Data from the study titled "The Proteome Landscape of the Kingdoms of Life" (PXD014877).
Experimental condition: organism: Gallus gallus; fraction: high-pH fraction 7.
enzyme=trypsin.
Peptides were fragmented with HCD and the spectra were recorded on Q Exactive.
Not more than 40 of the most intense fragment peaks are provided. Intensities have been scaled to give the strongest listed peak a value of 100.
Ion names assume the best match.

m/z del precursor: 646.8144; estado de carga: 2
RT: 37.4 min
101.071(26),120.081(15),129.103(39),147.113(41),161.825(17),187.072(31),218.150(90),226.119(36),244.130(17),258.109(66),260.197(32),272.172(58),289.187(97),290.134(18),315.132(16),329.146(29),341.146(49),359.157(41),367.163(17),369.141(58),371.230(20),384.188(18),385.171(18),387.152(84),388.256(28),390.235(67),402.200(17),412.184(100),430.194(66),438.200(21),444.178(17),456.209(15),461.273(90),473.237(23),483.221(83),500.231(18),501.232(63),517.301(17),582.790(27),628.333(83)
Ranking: no confident match
Neutral mass: 1291.614 Da